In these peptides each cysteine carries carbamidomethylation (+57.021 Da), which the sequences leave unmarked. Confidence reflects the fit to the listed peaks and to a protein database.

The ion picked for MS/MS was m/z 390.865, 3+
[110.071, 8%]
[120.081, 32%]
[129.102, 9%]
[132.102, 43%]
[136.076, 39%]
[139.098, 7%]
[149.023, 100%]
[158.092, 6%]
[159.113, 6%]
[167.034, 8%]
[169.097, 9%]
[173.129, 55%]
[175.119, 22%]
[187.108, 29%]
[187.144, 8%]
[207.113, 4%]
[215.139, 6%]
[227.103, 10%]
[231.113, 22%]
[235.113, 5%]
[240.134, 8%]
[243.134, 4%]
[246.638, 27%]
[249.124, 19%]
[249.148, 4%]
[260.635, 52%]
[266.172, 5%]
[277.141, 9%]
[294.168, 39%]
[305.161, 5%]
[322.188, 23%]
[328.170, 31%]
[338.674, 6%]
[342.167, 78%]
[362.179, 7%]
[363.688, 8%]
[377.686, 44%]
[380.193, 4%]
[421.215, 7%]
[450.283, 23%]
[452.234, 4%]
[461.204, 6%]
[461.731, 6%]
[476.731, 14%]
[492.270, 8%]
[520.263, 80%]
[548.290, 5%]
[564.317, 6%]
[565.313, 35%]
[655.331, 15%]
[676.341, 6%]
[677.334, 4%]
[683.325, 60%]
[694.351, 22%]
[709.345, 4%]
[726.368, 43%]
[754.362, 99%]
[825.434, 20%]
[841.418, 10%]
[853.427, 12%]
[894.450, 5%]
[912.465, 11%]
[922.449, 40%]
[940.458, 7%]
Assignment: SLEFEDKFR (0.99)
Modifications: none
Elemental formula: C53H79N13O17
Explained intensity: 20%
Backbone bonds with an ion: 6 of 8
From protein: Mycoketide-CoA synthase (pks12, I6XD69)
Observed mass: 1169.573 Da
Annotated peaks:
- 173.129: a2
- 565.313: y4
- 120.081: imm F
- 322.188: y2
- 450.283: y3
- 694.351: y5
- 175.119: y1
- 476.731: y7-H2O^2
- 841.418: y6
- 421.215: y6^2
- 338.674: y5-H2O^2
- 158.092: y1-NH3
- 676.341: y5-H2O
- 305.161: y2-NH3
- 548.290: y4-NH3
- 677.334: y5-NH3

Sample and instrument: Derived from Mycobacterium tuberculosis H37Rv. Protein digestion was performed with trypsin. The measurements were made on Orbitrap Eclipse.